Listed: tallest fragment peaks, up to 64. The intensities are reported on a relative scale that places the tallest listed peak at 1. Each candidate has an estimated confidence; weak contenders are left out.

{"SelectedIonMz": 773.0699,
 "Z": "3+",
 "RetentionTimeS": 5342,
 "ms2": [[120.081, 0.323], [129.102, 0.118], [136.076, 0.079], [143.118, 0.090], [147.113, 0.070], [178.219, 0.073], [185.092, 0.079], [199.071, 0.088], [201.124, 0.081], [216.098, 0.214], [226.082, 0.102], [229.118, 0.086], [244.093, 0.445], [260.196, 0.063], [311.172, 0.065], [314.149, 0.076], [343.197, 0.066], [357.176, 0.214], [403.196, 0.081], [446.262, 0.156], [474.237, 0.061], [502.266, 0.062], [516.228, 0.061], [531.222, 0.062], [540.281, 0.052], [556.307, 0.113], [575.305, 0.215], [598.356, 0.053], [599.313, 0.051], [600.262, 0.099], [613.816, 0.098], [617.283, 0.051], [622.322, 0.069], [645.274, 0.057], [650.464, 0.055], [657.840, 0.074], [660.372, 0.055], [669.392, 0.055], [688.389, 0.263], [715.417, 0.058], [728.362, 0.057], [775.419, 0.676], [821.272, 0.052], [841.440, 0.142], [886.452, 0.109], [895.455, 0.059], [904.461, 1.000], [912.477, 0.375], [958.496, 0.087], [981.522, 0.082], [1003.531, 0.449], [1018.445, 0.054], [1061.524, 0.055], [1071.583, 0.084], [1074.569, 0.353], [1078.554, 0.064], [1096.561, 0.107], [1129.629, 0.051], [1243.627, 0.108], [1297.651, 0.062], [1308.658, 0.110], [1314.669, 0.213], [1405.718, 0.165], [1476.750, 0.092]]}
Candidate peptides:
  NEINEKIAPSFAVESIEDALK, firm, 99%
Modified residues: none; Calculated monoisotopic mass: 2316.1849 Da; Intensity explained: 79%; Bonds covered: 17 of 20; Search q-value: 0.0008; Protein match: Carbamoyl-phosphate synthase [ammonia], mitochondrial (CPS1, P31327); Protein positions: 555-575; Protein's organism: Homo sapiens; Precursor neutral mass: 2316.188 Da; Order not fixed by the main ion series: N1-E2, N4-E5, D18-A19
Peak labels:
| m/z | ion |
|---|---|
| 904.461 | y8 |
| 775.419 | y7 |
| 1003.531 | y9 |
| 244.093 | b2 |
| 912.477 | b8 |
| 1074.569 | y10 |
| 120.081 | immonium F |
| 688.389 | y6 |
| 575.305 | y5 |
| 216.098 | a2 |
| 357.176 | b3 |
| 1314.669 | b12 |
| 1405.718 | y13 |
| 446.262 | y4 |
| 841.440 | b7 |
| 129.102 | y1-H2O |
| 1308.658 | y12 |
| 886.452 | y8-H2O |
| 1243.627 | b11 |
| 1096.561 | b10 |
| 226.082 | b2-H2O |
| 600.262 | b5 |
| 1476.750 | y14 |
| 229.118 | internal VE |
| 201.124 | internal SI |
| 403.196 | internal APSF |
| 185.092 | internal PS |
| 657.840 | b12 2+ |
| 147.113 | y1 |
| 622.322 | b11 2+ |
| 1078.554 | b10-H2O |
| 260.196 | y2 |
| 502.266 | y9 2+ |
| 1297.651 | b12-NH3 |
| 895.455 | b8-NH3 |
| 728.362 | b6 |

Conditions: Sample species: Homo sapiens. Experimental condition: extract: HLA-I bound peptides (immunoprecipitation). Enzyme field: none; sample not digested. The peptide ions were fragmented by HCD; the mass spectrometer was Orbitrap Fusion Lumos.